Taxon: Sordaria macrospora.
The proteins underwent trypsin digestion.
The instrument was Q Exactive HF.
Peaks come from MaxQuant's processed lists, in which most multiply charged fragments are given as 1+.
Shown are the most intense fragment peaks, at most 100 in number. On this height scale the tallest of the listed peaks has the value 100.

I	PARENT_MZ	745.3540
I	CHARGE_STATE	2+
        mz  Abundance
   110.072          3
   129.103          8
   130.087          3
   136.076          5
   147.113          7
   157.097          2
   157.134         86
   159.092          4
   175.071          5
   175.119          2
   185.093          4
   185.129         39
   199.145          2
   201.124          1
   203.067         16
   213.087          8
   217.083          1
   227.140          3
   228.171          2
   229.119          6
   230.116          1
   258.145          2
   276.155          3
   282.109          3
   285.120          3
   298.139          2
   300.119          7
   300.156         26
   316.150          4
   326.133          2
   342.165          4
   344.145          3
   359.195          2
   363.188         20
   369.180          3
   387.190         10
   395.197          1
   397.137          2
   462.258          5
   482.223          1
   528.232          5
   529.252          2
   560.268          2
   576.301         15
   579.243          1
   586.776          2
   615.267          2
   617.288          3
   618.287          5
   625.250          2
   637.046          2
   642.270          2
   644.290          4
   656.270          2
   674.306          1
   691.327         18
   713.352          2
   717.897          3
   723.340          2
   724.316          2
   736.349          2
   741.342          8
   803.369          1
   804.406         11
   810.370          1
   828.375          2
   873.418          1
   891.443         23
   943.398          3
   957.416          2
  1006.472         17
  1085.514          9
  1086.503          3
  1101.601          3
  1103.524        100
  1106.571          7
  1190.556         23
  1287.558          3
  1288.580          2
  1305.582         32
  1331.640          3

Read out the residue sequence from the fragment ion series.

The precursor is at m/z 745.3540, its charge is 2+, and its neutral mass is 1488.693 Da.

y ions, from the C-terminus, starting at water plus a proton (19.018):
y1 147.113: +128.095 = K
y2 276.155: +129.042 = E
y3 363.188: +87.033 = S
y4 462.258: +99.070 = V
y5 576.301: +114.043 = N
y6 691.327: +115.026 = D
y7 804.406: +113.079 = L/I
y8 891.443: +87.037 = S
y9 1006.472: +115.029 = D
y10 1103.524: +97.052 = P
y11 1190.556: +87.032 = S
y12 1305.582: +115.026 = D
Between the last y ion and the whole peptide (MH+): 184.12 = perhaps A + L/I (order unknown)

Beginning at a proton (1.007), read the b ions from the N-terminus:
b2 185.129: +184.122 = perhaps A + L/I (order unknown)
b3 300.156: +115.027 = D
b4 387.190: +87.034 = S

Combined: <gap 184.122>DSPDSLDNVSEK. These steps give only the mass of each gap. L stands for leucine or isoleucine, which have the same mass.

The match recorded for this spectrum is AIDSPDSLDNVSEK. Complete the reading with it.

184.122: AI, 184.121 by calculation
Peptide mass: 1488.694 Da (calculated).

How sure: 99%
Annotated peaks:
- 1103.524: y10
- 157.134: a2
- 185.129: b2
- 1305.582: y12
- 300.156: b3
- 1190.556: y11
- 891.443: y8
- 363.188: y3
- 691.327: y6
- 1006.472: y9
- 203.067: internal DS
- 576.301: y5
- 804.406: y7
- 387.190: b4
- 1085.514: y10-H2O
- 213.087: internal PD
- 129.103: y1-H2O
- 147.113: y1
- 300.119: internal DSP
- 229.119: internal ID
- 462.258: y4
- 528.232: internal PDSLD
- 175.071: internal DS-CO
- 644.290: y12-H2O++
- 185.093: internal SP
- 316.150: internal IDS
- 130.087: y1-NH3
- 282.109: internal DSP-H2O
- 276.155: y2
- 1086.503: y10-NH3
- 369.180: b4-H2O
- 642.270: internal PDSLDN
- 359.195: a4
- 157.097: internal SP-CO
- 258.145: y2-H2O
- 298.139: internal IDS-H2O
- 586.776: y11-H2O++
- 736.349: precursor-H2O++
- 201.124: internal SL
- 674.306: y6-NH3
- 217.083: internal SE